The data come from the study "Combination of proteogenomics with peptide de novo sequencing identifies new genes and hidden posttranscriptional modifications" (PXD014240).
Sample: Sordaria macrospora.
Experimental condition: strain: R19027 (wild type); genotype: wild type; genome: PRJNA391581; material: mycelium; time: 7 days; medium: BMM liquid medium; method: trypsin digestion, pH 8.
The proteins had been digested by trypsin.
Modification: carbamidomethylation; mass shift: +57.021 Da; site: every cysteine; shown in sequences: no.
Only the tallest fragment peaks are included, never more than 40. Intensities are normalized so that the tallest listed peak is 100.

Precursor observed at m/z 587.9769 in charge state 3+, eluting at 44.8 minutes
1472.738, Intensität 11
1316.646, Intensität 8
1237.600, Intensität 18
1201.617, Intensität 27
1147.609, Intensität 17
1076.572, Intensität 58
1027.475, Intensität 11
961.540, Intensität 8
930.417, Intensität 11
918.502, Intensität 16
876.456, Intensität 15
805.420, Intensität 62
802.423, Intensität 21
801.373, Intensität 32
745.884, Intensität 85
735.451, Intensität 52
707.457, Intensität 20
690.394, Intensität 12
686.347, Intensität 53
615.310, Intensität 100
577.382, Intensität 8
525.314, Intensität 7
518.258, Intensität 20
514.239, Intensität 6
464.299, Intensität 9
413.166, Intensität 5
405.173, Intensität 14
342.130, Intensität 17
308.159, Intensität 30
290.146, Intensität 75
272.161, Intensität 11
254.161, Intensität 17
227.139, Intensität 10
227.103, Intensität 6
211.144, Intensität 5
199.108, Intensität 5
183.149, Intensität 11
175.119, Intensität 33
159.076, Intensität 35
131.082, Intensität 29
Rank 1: SALPRPLPEDAPLDDR
ID confidence: secure, 99%
Elemental formula: C76H124N22O26; Mass error: +1.8 ppm; Bonds covered: 12 of 15; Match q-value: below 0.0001; From protein: Mediator of RNA polymerase II transcription subunit 17 (MED17, A0A8S8ZSG4); Location: 264-279; Taxon: Sordaria macrospora; Order not shown by the fragments: S1-A2, P4-R5, P6-L7
Peak labels:
- 131.082: a2
- 159.076: b2
- 175.119: y1
- 183.149: internal LP-CO
- 199.108: internal PE-CO
- 211.144: internal LP
- 227.103: internal PE
- 254.161: internal PR
- 272.161: b3
- 290.146: y2
- 308.159: y5(2+)
- 342.130: internal PED
- 405.173: y3
- 413.166: internal PEDA
- 464.299: internal LPRP
- 514.239: y9(2+)
- 518.258: y4
- 525.314: b5
- 615.310: y5
- 686.347: y6
- 690.394: internal PRPLPE
- 707.457: a7
- 735.451: b7
- 745.884: y13(2+)
- 801.373: y7
- 802.423: y14(2+)
- 930.417: y8
- 961.540: b9
- 1027.475: y9
- 1076.572: b10
- 1147.609: b11
- 1237.600: y11
- 1472.738: y13-H2O